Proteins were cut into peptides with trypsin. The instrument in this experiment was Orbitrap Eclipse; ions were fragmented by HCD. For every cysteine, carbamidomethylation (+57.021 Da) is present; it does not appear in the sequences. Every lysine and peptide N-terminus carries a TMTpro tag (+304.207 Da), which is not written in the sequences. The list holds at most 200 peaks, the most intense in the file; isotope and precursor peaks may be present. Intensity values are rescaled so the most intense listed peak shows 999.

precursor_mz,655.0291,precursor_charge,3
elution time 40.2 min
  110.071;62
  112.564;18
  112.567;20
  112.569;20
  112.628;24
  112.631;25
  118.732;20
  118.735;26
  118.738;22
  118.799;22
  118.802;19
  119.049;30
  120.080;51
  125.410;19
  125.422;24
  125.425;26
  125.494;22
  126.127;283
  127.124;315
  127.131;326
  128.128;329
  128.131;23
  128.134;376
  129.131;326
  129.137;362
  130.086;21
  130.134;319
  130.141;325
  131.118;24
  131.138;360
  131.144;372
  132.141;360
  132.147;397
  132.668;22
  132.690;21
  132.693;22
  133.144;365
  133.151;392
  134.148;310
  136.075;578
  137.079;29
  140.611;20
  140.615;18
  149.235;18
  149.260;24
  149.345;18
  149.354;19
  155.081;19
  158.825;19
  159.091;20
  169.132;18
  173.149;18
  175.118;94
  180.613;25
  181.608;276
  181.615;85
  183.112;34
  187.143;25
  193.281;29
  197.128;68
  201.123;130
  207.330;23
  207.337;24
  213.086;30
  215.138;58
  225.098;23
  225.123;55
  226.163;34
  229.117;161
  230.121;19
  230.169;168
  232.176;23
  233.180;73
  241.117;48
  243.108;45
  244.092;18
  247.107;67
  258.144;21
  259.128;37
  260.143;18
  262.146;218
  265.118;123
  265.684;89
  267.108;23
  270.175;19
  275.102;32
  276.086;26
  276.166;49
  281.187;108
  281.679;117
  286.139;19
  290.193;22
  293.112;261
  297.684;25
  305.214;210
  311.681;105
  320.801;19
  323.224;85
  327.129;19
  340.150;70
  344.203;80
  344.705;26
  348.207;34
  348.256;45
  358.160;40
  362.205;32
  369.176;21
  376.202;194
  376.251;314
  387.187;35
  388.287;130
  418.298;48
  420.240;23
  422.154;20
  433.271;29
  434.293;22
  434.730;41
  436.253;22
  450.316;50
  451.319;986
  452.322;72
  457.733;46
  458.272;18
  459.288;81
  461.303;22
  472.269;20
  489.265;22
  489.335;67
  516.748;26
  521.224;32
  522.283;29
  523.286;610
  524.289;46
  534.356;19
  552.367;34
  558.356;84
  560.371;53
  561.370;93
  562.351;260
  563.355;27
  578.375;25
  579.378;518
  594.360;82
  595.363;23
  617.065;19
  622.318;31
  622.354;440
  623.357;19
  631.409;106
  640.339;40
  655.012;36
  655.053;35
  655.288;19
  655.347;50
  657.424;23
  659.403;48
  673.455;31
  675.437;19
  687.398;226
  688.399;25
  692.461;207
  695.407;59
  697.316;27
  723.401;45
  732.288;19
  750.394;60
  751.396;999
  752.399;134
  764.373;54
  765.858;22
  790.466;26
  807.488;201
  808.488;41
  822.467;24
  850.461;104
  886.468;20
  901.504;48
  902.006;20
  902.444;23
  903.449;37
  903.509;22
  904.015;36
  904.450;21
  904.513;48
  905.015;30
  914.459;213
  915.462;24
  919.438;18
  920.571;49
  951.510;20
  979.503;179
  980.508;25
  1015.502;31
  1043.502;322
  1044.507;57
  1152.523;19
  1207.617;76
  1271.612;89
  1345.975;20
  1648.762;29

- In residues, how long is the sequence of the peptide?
  11 amino acid residues.

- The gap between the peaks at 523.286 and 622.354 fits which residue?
  Spacing 99.068 -> valine (V), residue mass 99.068.

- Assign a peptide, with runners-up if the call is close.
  {"AM[Oxidation]VEYEIDLQK": 0.99}

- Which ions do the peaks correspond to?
  126.127 (tag reporter), 127.124 (tag reporter), 127.131 (tag reporter), 128.128 (tag reporter), 128.131 (tag reporter), 128.134 (tag reporter), 129.131 (tag reporter), 129.137 (tag reporter), 130.134 (tag reporter), 130.141 (tag reporter), 131.138 (tag reporter), 131.144 (tag reporter), 132.141 (tag reporter), 132.147 (tag reporter), 133.144 (tag reporter), 133.151 (tag reporter), 134.148 (tag reporter), 136.075 (imm(Y)), 137.079 (imm(Y) iso1), 201.123 (VE-CO internal), 226.163 (y1++), 229.117 (VE internal), 230.121 (VE internal iso1), 265.118 (EY-CO internal), 275.102 (EY-H2O internal), 281.679 (y2-NH3++), 290.193 (y2++), 293.112 (EY internal), 305.214 (intact tag), 340.150 (EID-H2O internal), 348.256 (a1), 358.160 (EID internal), 376.251 (b1), 422.154 (EYE internal), 434.293 (y1-NH3), 451.319 (y1), 452.322 (y1 iso1), 459.288 (b2-CH4SO), 521.224 (VEYE internal), 523.286 (b2), 524.289 (b2 iso1), 558.356 (b3-CH4SO), 561.370 (y2-H2O), 562.351 (y2-NH3), 563.355 (y2-NH3 iso1), 579.378 (y2), 594.360 (a3), 595.363 (a3 iso1), 622.354 (b3), 623.357 (b3 iso1), 675.437 (y3-NH3), 687.398 (b4-CH4SO), 688.399 (b4-CH4SO iso1), 692.461 (y3), 723.401 (a4), 751.396 (b4), 752.399 (b4 iso1), 790.466 (y4-NH3), 807.488 (y4), 808.488 (y4 iso1), 850.461 (b5-CH4SO), 886.468 (a5), 914.459 (b5), 915.462 (b5 iso1), 920.571 (y5), 979.503 (b6-CH4SO), 980.508 (b6-CH4SO iso1), 1015.502 (a6), 1043.502 (b6), 1044.507 (b6 iso1), 1207.617 (b8-CH4SO), 1271.612 (b8)

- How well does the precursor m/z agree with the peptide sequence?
  With a calculated m/z of 655.0282, the error comes to +1.3 ppm.

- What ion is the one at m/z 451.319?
  For m/z 451.319, the assignment is y1: the last residue (K), charge 1+.

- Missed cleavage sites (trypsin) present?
  No, none.

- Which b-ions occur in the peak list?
  b1, b2, b3, b4, b5, b6 and b8.